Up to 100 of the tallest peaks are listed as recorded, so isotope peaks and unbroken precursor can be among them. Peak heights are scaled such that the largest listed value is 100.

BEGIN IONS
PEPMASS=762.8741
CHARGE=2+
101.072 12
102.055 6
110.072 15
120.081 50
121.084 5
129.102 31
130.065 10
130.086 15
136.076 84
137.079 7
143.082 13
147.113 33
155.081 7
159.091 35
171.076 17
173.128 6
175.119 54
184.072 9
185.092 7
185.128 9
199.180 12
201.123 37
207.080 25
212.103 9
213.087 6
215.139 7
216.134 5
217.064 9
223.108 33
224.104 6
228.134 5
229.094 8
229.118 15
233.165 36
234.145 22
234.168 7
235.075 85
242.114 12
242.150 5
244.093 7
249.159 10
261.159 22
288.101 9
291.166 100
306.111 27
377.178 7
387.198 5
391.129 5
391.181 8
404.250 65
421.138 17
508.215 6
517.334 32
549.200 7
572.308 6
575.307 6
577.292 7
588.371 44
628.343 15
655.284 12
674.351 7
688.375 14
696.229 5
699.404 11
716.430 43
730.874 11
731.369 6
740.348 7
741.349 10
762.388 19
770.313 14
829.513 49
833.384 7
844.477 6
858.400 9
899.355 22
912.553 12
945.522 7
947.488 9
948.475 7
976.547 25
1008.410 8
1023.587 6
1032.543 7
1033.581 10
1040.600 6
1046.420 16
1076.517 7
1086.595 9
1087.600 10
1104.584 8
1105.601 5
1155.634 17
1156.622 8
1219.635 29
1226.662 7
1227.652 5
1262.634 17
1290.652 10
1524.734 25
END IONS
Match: M[Oxidation]SADQM[Oxidation]LQALLGSK - firm, 99%
PTMs: oxidation on M1 and oxidation on M6
Error: +0.8 ppm
Explained intensity: 50%
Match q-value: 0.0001
Peak labels: y1 +K = 147.113 | y2 +S = 234.145 | y3 +G = 291.166 | y4 +L = 404.250 | y5 +L = 517.334 | y6 +A = 588.371 | y7 +Q = 716.430 | y8 +L = 829.513 | y9 +M[Oxidation] = 976.547 | y11 +DQ = 1219.635 | b2 +M[Oxidation]S = 235.075 | b3 +A = 306.111 | b4 +D = 421.138 | b5 +Q = 549.200 | b6 +M[Oxidation] = 696.229 | b9 +LQA = 1008.410 | y1-H2O = 129.102 | y1-NH3 = 130.086 | y2-H2O = 216.134 | y7-NH3 = 699.404 | y9-CH4SO = 912.553 | y10-H2O = 1086.595 | y11-CH4SO = 1155.634 | b2-CH4SO = 171.076 | b2-H2O = 217.064 | b3-CH4SO = 242.114 | b3-H2O = 288.101 | a2 = 207.080 | precursor-CH4SO²⁺ = 730.874 | precursor = 1524.734 | int. AL = 185.128 | int. LQ = 242.150 | int. DQ = 244.093 | int. DQM[Oxidation] = 391.129 | Q immonium = 101.072 | precursor-CH4SO²⁺+i = 731.369 | y10-H2O+i = 1087.600

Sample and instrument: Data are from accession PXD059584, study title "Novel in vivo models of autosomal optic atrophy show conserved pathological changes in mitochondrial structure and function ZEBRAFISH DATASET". Species sampled: Danio rerio. Conditions of this sample: material: larval heads. The peptides come from proteins digested with trypsin. Instrument = Q Exactive. Processing: isotope clusters collapsed and converted to charge 1; other peaks left as measured.